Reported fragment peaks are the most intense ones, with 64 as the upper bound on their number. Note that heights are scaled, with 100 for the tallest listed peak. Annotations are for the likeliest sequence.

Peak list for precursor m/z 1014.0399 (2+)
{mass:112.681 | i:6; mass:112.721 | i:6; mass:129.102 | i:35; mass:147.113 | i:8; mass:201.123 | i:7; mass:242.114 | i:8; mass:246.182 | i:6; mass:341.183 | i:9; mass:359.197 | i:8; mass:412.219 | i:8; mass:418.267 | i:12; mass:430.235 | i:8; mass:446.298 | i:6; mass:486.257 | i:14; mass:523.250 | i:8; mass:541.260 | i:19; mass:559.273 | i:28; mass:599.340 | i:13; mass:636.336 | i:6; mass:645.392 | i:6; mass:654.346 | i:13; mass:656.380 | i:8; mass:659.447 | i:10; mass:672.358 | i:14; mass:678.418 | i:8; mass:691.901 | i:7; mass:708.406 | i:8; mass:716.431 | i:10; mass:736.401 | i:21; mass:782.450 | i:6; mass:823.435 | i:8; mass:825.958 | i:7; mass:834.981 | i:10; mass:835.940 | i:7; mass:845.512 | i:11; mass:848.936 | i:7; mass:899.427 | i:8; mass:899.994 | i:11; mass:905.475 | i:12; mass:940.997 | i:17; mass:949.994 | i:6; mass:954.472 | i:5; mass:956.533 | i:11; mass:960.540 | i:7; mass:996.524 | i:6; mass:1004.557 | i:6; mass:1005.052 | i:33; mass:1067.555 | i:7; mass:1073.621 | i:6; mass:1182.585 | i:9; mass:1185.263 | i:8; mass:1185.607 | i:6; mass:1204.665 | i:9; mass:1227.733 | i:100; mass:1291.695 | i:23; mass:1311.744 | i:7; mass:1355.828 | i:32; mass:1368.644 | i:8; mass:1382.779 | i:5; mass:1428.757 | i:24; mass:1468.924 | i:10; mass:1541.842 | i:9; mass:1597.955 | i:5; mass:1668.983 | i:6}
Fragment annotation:
147.113: y1 +K
418.267: y4 +SLA
659.447: y6 +KL
845.512: y8 +AD
960.540: y9 +D
1073.621: y10 +L
1204.665: y11 +M
1291.695: y12 +S
1428.757: y13 +H
1541.842: y14 +L
835.940: y15++ +E
899.994: y16++ +K
956.533: y17++ +I
486.257: b4
599.340: b5 +L
736.401: b6 +H
823.435: b7 +S
954.472: b8 +M
1067.555: b9 +L
1182.585: b10 +D
1368.644: b12 +AD
848.936: b15++ +KLS
905.475: b16++ +L
940.997: b17++ +A
129.102: y1-H2O
201.123: a2
708.406: a6
1005.052: parent-H2O++
Likeliest peptide: DIKELHSMLDADKLSLAK 0.90
Mods: none; Formula: C88H151N23O29S; Monoisotopic mass: 2026.0769 Da; Share of listed intensity explained: 46%; Bond coverage: 15 of 17; Protein's organism: Methanococcus maripaludis; Stretches of unproven order: A11-D12, K13-L14
Probably mixed in: ASTVAEIKPTTLVAAQSLVK, charge 2, m/z 1014.10; its peaks: y2 246.182, y4 446.298, b6 559.273, y6 645.392, b7 672.358, y7 716.431, y12 1227.733, y13 1355.828, y15 1597.955, y16 1668.983

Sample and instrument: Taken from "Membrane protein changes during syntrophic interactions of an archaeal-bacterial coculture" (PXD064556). Species listed for the study: Nitratidesulfovibrio vulgaris str. Hildenborough and Methanococcus maripaludis S2. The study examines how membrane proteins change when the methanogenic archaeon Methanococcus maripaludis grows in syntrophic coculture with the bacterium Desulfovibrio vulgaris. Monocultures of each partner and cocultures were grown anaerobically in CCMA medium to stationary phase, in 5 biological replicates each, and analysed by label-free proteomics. Recorded for this sample: treatment: monoculture; material: whole cells; medium: CCMA medium, anaerobic, 37 °C; time: stationary phase. Protease: trypsin. Acquisition details: instrument Orbitrap Exploris 480, fragmentation HCD.